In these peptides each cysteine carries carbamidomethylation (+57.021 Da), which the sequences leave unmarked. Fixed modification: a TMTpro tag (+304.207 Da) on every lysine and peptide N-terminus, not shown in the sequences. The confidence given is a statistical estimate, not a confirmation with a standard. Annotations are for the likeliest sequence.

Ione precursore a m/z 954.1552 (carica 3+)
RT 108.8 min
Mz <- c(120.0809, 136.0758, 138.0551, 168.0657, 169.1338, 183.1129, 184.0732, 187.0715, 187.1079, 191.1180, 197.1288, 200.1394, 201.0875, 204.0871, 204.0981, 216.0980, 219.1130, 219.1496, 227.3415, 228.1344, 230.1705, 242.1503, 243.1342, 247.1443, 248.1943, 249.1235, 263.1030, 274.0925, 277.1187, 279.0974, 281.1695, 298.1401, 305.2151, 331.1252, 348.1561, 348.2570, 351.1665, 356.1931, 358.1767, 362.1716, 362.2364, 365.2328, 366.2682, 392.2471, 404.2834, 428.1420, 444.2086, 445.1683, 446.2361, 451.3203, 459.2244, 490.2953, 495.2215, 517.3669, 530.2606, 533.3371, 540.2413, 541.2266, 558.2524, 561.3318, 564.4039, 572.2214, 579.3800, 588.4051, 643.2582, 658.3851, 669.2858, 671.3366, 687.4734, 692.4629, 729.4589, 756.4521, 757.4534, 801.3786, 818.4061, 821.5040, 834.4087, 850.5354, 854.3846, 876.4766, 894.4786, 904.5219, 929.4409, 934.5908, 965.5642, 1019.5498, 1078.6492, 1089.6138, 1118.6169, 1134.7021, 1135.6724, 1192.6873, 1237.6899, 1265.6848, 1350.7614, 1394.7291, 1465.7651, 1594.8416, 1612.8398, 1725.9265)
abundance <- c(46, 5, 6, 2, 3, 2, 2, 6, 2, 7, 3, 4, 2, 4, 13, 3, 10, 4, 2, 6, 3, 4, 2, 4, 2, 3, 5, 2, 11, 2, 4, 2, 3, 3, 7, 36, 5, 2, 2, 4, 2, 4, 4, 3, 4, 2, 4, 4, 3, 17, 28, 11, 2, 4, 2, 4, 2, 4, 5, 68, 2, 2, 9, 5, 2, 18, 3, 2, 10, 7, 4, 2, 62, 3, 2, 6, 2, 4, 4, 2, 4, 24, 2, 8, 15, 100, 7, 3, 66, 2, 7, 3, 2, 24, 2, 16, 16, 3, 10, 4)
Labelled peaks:
- y2, 204.0981
- y3, 351.1665
- b1, 362.2364
- b2, 490.2953
- b3, 561.3318
- b4, 658.3851
- b5, 757.4534
- b6, 904.5219
- b7, 1019.5498
- b8, 1118.6169
- b9, 1265.6848
- b10, 1394.7291
- b11, 1465.7651
- b12, 1612.8398
- b13, 1725.9265
- y2-17, 187.0715
- a3, 533.3371
- a5, 729.4589
- a9, 1237.6899
- internal PV-28, 169.1338
- internal AF-28, 191.1180
- internal PV, 197.1288
- internal LN-28, 200.1394
- internal EA, 201.0875
- internal NT, 216.0980
- internal AF, 219.1130
- internal VF-28, 219.1496
- internal LN, 228.1344
- internal IQ, 242.1503
- internal VF, 247.1443
- internal FE-28, 249.1235
- internal FD, 263.1030
- internal FE, 277.1187
- internal NTD, 331.1252
- internal FEA, 348.1561
- internal NIQ, 356.1931
- internal VFD, 362.1716
- internal LNTD, 444.2086
- internal NTDN, 445.1683
- internal PVFD, 459.2244
- internal FEAF, 495.2215
- F immonium, 120.0809
- whole tag, 305.2151
Candidate: GQAPVFDVFEAFLNTDNIQVFAN 0.99
Monoisotopic mass: 2859.4404 Da; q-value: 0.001; Cleavage: one end was not made by the enzyme; Residues the ladder does not order: N14-V20, A22-N23

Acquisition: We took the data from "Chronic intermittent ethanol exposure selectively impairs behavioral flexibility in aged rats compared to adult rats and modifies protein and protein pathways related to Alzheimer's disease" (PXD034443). The sample is from Rattus norvegicus. Sample conditions: material: hippocampus; time: young adult (8 weeks old at start); tmt mix: ethanol gavage and water gavage rats; fraction: 11. For digestion, trypsin was used. For these measurements the instrument was Q Exactive HF.